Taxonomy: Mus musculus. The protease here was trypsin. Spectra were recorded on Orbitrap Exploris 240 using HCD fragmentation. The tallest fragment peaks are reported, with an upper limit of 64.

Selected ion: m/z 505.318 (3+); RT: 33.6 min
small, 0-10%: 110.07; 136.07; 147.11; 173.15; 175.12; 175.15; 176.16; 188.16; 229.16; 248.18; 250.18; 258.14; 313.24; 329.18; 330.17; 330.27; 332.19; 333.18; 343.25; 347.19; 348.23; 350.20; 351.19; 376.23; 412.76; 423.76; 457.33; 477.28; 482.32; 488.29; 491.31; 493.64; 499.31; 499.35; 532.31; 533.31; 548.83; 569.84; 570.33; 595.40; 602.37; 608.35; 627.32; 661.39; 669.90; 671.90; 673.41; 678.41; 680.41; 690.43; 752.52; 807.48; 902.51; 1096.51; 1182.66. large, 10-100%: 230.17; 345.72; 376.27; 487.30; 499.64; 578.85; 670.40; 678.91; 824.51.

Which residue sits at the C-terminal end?
K = lysine.

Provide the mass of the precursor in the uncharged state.
The expression (m/z − 1.00728) × 3 evaluates to 1512.932 Da.

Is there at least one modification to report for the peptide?
Yes. Modification entry: a TMT 6/10/11-plex tag on the N-terminus and a TMT 6/10/11-plex tag on K9.

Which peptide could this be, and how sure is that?
(+229.16)-LRLPDASRK(+229.16)
Confidence: confident

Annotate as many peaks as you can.
tag ion 230.17
b2++ 250.18
b1 343.25
y4++ 345.72
y1 376.27
b5++ 412.76
b2-NH3 482.32
precursor-H2O+++ 499.31
b2 499.35
precursor-NH3+++ 499.64
b8++ 569.84
b3-NH3 595.40
y3-NH3 602.37
y4-NH3 673.41
y4 690.43
b5-NH3 807.48
b5 824.51
y6 902.51

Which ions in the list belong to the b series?
b1, b2, b5 and b8.

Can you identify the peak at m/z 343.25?
m/z: 343.25 | Ion: b1 | Description: the first residue (L), charge 1+